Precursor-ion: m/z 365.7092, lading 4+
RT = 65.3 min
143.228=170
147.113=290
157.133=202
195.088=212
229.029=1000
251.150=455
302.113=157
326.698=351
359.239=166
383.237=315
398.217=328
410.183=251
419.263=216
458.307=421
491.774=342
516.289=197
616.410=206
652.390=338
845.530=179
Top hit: IHFPEALGHVALR (confident)
Mods: none; Calculated mass: 1458.8096 Da; Intensity explained: 45%; Bonds covered: 6 of 12; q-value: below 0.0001; Protein match: Membrane-associated phosphatidylinositol transfer protein 1 (PITPNM1, O00562); Protein's organism: Homo sapiens; Order taken from the database: I1-H2, P4-A6, G8-H9, A11-R13
Marked peaks:
b2: 251.150
y4: 458.307
y6^2: 326.698
y6: 652.390
b3: 398.217
y7^2: 383.237
int. GH: 195.088
y3: 359.239

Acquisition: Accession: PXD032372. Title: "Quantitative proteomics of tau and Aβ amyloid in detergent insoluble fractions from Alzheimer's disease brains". Species of origin: Homo sapiens. Sample conditions: material: frontal cortex; clinical group: Alzheimer's disease. The digestion used trypsin. Spectra were recorded on Orbitrap Eclipse using HCD fragmentation.